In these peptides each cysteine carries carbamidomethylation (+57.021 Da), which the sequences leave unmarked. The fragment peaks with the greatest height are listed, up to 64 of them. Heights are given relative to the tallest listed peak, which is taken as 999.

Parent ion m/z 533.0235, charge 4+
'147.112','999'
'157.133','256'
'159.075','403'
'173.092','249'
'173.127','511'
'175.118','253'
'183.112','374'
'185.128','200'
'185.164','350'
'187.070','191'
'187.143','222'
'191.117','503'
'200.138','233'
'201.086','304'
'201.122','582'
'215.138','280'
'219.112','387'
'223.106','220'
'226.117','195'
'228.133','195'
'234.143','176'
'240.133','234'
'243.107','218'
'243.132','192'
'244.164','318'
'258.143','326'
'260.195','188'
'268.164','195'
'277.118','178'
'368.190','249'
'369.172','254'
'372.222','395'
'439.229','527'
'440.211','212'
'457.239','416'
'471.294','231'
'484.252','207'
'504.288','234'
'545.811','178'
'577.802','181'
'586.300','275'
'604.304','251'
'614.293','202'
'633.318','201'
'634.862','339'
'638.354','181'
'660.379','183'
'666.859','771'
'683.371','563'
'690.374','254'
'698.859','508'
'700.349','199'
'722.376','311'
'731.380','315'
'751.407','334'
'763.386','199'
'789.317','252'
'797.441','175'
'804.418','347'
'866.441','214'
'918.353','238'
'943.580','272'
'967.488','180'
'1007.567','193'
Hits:
1. QVSAAFEGGQM[Oxidation]PIHM[Oxidation]RLPK, probability 99%
Elemental formula: C92H149N27O27S2
Intensity explained: 43%
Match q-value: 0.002
Stretches of unproven order: Q1-V2, S3-A5, G8-Q10, P12-I13, M15-L17
Identified fragments:
m/z 147.112: y1
m/z 200.138: a2
m/z 228.133: b2
m/z 240.133: VSA-H2O internal
m/z 243.107: GGQ internal
m/z 244.164: y2
m/z 258.143: VSA internal
m/z 368.190: b4-H2O
m/z 369.172: b4-NH3
m/z 439.229: b5-H2O
m/z 440.211: b5-NH3
m/z 457.239: b5
m/z 504.288: y8²⁺
m/z 545.811: y9-CH4SO²⁺
m/z 577.802: y9²⁺
m/z 586.300: b6-H2O
m/z 604.304: b6
m/z 633.318: y10-NH3²⁺
m/z 660.379: y5
m/z 666.859: y12-CH4SO²⁺
m/z 698.859: y12²⁺
m/z 731.380: y13-CH4SO²⁺
m/z 763.386: y13²⁺
m/z 797.441: y6
m/z 943.580: y8-CH4SO
m/z 1007.567: y8

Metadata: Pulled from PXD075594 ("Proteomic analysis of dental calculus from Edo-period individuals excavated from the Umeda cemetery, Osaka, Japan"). Sample details: organism: Homo sapiens; material: dental calculus (archaeological). Protease used: trypsin. Mass spectrometer Q Exactive Plus, fragmentation HCD.